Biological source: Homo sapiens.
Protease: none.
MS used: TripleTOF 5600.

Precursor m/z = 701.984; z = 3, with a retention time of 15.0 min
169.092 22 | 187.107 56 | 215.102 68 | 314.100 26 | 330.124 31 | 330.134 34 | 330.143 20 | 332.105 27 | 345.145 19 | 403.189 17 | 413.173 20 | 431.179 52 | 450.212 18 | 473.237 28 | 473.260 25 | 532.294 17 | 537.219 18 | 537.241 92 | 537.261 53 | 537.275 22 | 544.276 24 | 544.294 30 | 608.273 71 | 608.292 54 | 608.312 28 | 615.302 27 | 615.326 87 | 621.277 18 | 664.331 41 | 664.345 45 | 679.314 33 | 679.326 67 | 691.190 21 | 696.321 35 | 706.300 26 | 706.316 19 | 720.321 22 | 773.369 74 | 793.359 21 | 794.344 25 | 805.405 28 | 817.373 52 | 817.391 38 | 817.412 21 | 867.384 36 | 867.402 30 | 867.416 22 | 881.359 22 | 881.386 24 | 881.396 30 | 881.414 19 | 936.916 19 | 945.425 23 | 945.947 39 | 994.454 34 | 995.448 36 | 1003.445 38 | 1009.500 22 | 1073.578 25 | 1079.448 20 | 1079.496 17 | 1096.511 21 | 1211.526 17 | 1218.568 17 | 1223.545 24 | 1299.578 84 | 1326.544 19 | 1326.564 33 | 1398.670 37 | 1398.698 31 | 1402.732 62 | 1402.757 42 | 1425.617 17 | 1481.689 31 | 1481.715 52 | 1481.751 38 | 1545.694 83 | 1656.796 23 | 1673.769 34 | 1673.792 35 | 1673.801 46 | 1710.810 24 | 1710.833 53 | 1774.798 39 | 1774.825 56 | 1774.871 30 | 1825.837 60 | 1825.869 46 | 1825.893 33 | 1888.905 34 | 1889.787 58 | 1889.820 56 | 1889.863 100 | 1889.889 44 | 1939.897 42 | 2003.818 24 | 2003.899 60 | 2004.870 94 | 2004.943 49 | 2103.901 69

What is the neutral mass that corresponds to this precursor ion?
Take the m/z, subtract 1.00728, multiply what remains by 3, and you get 2102.930 Da.

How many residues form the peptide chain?
18 residues.

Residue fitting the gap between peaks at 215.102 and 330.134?
The interval measures 115.032 and matches aspartate (D), residue mass 115.027.

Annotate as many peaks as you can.
450.212 [y3], 537.241 [y4], 608.273 [y5], 679.314 [y6], 794.344 [y7], 881.386 [y8], 1299.578 [y11], 1398.670 [y12], 1545.694 [y13], 773.369 [y13++], 1673.769 [y14], 1774.825 [y15], 1889.863 [y16], 945.425 [y16++], 2004.870 [y17], 215.102 [b2], 330.134 [b3], 431.179 [b4], 706.300 [b6], 1223.545 [b10], 1425.617 [b12], 1481.715 [y13-CH4SO], 1710.810 [y15-CH4SO], 1825.837 [y16-CH4SO], 936.916 [y16-NH3++], 413.173 [b4-H2O], 187.107 [a2], 696.321 [precursor-NH3+++]

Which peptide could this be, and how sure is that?
VDDTQFVRFDSDAASQRM(ox)
Probability correct: 99%